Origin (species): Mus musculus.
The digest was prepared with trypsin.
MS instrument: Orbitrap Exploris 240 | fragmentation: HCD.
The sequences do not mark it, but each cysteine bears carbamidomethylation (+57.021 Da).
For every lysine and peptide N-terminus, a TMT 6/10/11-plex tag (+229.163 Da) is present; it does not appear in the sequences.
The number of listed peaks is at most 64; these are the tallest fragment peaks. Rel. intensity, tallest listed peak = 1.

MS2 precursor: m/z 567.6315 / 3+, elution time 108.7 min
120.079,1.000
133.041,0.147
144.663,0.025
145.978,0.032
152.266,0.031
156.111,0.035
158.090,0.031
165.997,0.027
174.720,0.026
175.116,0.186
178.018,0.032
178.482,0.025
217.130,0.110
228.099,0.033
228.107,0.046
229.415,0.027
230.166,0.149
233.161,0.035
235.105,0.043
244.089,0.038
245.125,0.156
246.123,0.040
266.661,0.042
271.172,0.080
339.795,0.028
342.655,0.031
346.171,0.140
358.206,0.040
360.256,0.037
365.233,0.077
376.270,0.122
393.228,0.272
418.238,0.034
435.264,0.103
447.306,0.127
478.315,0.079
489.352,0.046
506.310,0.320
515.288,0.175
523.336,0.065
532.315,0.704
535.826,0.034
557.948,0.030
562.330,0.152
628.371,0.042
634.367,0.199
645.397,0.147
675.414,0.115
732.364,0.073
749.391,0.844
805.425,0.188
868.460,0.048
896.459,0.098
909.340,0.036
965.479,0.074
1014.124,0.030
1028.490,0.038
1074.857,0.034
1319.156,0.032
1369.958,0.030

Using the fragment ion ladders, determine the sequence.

The precursor's neutral mass is 1699.873 Da, given m/z 567.6315 and charge 3+.

The y series is read from the C-terminus and starts from water plus a proton (19.018):
y1 175.116: +156.098 = R
y3 435.264: +260.148 = a gap that fits F + L/I (order open)
y4 532.315: +97.051 = P
y5 645.397: +113.082 = L/I
y6 805.425: +160.028 = C(+57.02)
What remains between the final y ion and the whole peptide (MH+)? 895.45 = a gap that this step does not resolve

Start at 1.007 (a proton) and follow the b series from the N-terminus:
b1 393.228: +392.221 = Y with the terminal +229.16
b2 506.310: +113.082 = L/I
b3 634.367: +128.057 = Q
b4 749.391: +115.024 = D
b5 896.459: +147.068 = F

The steps fix YLQDFCLP[gap 260.148]R, where a mass stands for residues that they leave open. Leu and Ile weigh the same, so both are written L.

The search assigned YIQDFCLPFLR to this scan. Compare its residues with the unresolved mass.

The gap of 260.148 is FL, calculated 260.152.
The whole peptide comes to 1699.896 Da, against 1699.873 measured.

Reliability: 0.99
Identified fragments: imm. F 120.079, imm. C(cam) 133.041, y1-NH3 158.090, y1 175.116, int. PF-CO 217.130, tag ion 230.166, int. QD 244.089, int. PF 245.125, y4²⁺ 266.661, y2-NH3 271.172, int. LPF 358.206, a1 365.233, b1 393.228, y3-NH3 418.238, y3 435.264, a2 478.315, b2 506.310, y4-NH3 515.288, y4 532.315, y5-NH3 628.371, b3 634.367, y5 645.397, b4-NH3 732.364, b4 749.391, y6 805.425, a5 868.460, b5 896.459